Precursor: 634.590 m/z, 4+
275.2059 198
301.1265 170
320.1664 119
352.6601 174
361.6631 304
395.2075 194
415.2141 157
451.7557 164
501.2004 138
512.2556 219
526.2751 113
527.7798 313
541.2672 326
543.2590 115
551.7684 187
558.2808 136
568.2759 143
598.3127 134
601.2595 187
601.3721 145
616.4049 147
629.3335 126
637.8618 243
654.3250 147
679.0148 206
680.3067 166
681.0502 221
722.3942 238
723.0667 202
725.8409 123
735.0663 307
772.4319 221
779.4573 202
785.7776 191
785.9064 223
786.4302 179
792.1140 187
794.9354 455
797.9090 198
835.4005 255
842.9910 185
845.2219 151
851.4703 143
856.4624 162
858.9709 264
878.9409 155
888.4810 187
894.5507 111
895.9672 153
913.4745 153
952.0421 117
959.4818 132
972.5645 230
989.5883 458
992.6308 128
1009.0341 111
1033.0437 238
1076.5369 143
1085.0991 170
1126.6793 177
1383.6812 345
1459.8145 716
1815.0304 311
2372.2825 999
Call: YGLYHSLLEWFHPLYLLDKK 99%
Source protein: Tissue alpha-L-fucosidase (Fuca1, Q99LJ1) | Residues: 165-184 | Measured neutral mass: 2534.331 Da | Residues the ladder does not order: L3-S6, W10-F11, P13-L14, L16-D18
Ions assigned: {"y(19)": 2372.28, "y(11)": 1459.81, "y(8)": 989.59, "y(12) 2+": 794.94, "y(14)": 1815.03, "y(8)-NH3": 972.56, "y(18) 3+": 772.43, "y(6)": 779.46, "y(2)": 275.21, "y(12)-NH3 2+": 786.43, "y(9)": 1126.68, "b(14) 2+": 878.94, "y(5)": 616.40, "b(9)": 1076.54, "y(13) 2+": 851.47}

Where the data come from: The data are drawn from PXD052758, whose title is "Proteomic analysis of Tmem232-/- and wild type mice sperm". The sample comes from Mus musculus. Conditions of this sample: material: sperm from caudal epididymis; time: 8 weeks old; multiplexed genotypes: Tmem232 knockout and wild type. Digestion of the proteins employed trypsin. For these measurements the instrument was timsTOF Pro. Peaks come from MaxQuant's processed lists, in which most multiply charged fragments are given as 1+.